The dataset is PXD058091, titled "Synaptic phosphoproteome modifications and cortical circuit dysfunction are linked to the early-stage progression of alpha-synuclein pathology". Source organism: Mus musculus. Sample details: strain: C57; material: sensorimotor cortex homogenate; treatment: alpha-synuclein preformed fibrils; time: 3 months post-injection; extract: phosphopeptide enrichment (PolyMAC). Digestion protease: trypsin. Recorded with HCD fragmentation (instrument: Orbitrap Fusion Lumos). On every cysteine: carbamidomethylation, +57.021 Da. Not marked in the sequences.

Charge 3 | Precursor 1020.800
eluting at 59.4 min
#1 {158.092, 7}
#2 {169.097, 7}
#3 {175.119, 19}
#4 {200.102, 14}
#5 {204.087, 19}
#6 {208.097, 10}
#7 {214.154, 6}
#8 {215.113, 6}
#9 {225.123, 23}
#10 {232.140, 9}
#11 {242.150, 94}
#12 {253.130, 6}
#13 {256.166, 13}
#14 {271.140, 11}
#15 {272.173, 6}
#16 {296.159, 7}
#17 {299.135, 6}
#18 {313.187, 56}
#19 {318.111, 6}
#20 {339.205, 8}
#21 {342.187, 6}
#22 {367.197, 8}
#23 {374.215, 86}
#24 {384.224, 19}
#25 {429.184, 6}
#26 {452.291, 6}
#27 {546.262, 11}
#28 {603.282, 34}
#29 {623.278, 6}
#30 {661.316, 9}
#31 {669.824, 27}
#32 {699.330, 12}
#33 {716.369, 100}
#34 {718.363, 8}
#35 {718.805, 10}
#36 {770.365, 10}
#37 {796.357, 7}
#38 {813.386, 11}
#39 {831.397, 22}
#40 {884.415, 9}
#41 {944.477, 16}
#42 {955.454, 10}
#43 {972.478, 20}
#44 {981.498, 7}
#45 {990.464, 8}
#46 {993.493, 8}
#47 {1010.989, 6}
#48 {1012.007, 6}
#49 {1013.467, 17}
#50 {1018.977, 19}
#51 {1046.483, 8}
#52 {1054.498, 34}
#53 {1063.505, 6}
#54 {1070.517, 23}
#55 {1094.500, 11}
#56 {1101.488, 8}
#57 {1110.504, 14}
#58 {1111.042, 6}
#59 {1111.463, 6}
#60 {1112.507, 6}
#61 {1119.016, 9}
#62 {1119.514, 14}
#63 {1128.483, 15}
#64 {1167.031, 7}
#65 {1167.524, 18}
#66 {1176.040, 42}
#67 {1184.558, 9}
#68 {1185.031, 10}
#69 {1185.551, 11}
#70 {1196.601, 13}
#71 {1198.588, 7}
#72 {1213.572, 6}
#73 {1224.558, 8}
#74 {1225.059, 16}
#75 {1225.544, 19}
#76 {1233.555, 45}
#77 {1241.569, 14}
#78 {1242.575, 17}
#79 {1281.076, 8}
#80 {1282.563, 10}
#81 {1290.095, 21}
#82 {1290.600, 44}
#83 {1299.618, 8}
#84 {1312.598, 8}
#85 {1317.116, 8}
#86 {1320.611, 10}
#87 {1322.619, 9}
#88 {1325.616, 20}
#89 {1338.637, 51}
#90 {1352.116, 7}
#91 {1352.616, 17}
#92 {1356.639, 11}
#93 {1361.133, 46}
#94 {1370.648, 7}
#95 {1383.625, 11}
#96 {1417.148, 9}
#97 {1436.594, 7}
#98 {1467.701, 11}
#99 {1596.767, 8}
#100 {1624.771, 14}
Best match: LQAALDNEAGGRPAMEPGNGS[+79.9663]LDLGGDAAGR [confident]
PTMs: phosphorylation on S21; Monoisotopic mass: 3059.3768 Da; Explained intensity: 65%; Bond coverage: 13 of 30; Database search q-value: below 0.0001; From protein: Heterogeneous nuclear ribonucleoprotein U (Hnrnpu, Q8VEK3); Location: 38-68
Labelled peaks: 716.369: y8, 242.150: b2, 374.215: y4, 313.187: b3, 1338.637: y15-H3PO4, 1361.133: y29-H3PO4++, 1233.555: y26-H3PO4++, 1290.600: y27-H3PO4++ iso1, 1176.040: y25-H3PO4++, 1054.498: y23-H3PO4++, 603.282: y7, 669.824: y15-H3PO4++, 225.123: b2-NH3, 1070.517: y12-H3PO4, 831.397: y9, 1290.095: y27-H3PO4++, 1325.616: y28-H3PO4++, 1018.977: y22-H3PO4++, 384.224: b4, 175.119: y1, 944.477: y10, 1624.771: b16, 200.102: internal-QA, 1119.514: y24-H3PO4++ iso1, 256.166: internal-AAL, 1196.601: b12, 1185.551: y13-H3PO4 iso1, 546.262: y6, 271.140: internal-QAA, 813.386: y9-H2O, 718.805: y15++, 1119.016: y24-H3PO4++, 1184.558: y13-H3PO4, 232.140: y2, 990.464: y21-H3PO4++, 367.197: b4-NH3, 169.097: internal-PA, 158.092: y1-NH3, 296.159: b3-NH3, 214.154: a2, 215.113: y2-NH3, 342.187: internal-AGGR